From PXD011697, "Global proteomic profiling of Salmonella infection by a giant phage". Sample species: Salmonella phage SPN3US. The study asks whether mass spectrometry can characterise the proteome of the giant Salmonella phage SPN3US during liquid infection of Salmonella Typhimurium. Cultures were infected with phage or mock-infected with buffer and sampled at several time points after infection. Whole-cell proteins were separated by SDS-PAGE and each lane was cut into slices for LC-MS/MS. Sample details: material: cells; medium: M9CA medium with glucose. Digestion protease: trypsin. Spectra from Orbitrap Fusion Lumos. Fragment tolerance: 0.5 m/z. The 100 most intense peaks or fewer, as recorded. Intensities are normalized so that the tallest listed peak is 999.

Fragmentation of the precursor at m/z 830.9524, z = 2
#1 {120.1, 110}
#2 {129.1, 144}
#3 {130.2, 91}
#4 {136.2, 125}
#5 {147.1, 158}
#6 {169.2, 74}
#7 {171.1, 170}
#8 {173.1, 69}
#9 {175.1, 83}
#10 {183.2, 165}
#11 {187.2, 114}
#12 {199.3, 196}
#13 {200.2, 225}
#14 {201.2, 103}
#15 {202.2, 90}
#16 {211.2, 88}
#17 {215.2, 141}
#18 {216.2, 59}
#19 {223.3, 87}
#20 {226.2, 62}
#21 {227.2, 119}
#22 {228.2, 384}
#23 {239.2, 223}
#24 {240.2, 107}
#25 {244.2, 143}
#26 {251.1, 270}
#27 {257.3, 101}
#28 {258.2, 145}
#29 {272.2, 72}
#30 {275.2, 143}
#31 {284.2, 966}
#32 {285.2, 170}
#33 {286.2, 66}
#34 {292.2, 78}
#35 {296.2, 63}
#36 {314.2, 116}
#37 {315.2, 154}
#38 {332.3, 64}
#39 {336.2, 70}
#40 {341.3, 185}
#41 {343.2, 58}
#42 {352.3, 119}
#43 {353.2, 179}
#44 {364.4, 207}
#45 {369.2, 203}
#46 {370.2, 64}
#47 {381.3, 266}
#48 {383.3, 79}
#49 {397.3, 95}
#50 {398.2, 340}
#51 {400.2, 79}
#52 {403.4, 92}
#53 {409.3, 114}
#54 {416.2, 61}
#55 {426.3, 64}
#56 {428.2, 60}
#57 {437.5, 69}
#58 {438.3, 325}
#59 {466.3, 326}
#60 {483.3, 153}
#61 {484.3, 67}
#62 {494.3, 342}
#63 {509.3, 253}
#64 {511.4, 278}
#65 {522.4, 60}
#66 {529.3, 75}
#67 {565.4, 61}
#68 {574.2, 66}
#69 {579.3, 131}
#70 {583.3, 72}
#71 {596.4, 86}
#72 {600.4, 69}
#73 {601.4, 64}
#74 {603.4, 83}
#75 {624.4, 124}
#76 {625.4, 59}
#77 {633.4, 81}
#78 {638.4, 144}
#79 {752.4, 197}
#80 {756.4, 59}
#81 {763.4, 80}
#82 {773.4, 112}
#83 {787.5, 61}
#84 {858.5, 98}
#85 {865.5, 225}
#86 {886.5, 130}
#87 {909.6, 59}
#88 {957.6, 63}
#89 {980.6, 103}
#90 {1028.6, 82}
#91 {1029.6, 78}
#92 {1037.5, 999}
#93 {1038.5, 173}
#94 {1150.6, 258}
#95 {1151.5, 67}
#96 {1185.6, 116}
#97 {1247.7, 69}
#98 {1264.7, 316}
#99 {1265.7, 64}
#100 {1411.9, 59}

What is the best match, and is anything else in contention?
LGLINIGDLNEAYQK
ID confidence: 99%
Next best: n/a

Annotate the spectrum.
136.2,imm Y
147.1,y1
171.1,b2
257.3,y2-H2O
258.2,y2-NH3
275.2,y2
284.2,b3
369.2,a4
397.3,b4
438.3,y3
483.3,a5
494.3,b5-NH3
509.3,y4
511.4,b5
596.4,a6
624.4,b6
625.4,b6 iso1
638.4,y5
752.4,y6
865.5,y7
909.6,b9
980.6,y8
1037.5,y9
1038.5,y9 iso1
1150.6,y10
1151.5,y10 iso1
1247.7,y11-NH3
1264.7,y11
1265.7,y11 iso1

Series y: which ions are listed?
y1, y2, y3, y4, y5, y6, y7, y8, y9, y10 and y11.

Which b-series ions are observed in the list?
b2, b3, b4, b5, b6 and b9.